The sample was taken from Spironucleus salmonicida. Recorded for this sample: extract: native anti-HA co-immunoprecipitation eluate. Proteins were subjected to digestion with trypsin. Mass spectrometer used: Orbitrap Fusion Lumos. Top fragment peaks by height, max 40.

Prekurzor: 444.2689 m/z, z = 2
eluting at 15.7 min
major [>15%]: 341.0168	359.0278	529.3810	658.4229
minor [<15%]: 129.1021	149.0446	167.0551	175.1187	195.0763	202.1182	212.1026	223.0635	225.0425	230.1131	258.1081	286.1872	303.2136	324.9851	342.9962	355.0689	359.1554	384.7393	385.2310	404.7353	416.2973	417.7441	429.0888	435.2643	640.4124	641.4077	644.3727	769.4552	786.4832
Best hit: TQEILKR [more likely than not]; TQEIIKR [less likely]
The I/L forms fit the peaks equally well.
Observed mass: 886.523 Da
Labelled peaks, taking the likeliest candidate: 175.1187 y1+ | 202.1182 a2+ | 212.1026 b2-H2O+ | 230.1131 b2+ | 258.1081 internal QE | 286.1872 y2-NH3+ | 303.2136 y2+ | 359.1554 b3+ | 384.7393 y6-H2O++ | 385.2310 y6-NH3++ | 416.2973 y3+ | 435.2643 precursor-H2O++ | 529.3810 y4+ | 640.4124 y5-H2O+ | 658.4229 y5+ | 769.4552 y6-NH3+ | 786.4832 y6+